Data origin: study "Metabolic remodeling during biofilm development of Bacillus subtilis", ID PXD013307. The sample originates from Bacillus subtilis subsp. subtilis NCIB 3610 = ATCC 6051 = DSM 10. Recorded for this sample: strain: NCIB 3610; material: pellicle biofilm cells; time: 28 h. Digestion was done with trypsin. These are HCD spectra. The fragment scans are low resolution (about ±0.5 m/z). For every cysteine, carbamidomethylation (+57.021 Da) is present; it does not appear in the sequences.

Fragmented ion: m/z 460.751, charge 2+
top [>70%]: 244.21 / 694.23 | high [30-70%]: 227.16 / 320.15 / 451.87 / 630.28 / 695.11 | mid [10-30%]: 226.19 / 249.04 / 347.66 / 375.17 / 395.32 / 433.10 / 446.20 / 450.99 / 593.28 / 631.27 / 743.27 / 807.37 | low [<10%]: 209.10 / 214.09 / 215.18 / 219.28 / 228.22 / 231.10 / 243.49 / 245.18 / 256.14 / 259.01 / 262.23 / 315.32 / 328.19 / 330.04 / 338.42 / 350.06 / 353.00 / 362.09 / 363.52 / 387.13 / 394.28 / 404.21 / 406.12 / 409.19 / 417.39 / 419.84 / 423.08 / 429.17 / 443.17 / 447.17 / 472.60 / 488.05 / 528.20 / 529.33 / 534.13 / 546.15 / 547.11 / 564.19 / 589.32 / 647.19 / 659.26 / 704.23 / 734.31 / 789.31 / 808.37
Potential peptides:
#1 LLTM[Oxidation]AMPK (0.99)
Modifications: oxidation on M4
Chemical formula: C40H73N9O11S2
Calculated monoisotopic mass: 919.4871 Da
Matched intensity: 54%
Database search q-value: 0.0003
From protein: ATP phosphoribosyltransferase (hisG, O34520)
Taxon: Bacillus subtilis
Order not fixed by the main ion series: P7-K8
What each peak is:
- b2-H2O, 209.10
- y2-H2O, 226.19
- b2, 227.16
- y2, 244.21
- b3, 328.19
- y6++, 347.66
- y3, 375.17
- y7-H2O++, 395.32
- y4-NH3, 429.17
- y4, 446.20
- y4 isotope, 447.17
- parent-H2O++, 451.87
- b5-H2O, 528.20
- y5, 593.28
- b6-H2O, 659.26
- y6, 694.23
- y6 isotope, 695.11
- y7, 807.37
- y7 isotope, 808.37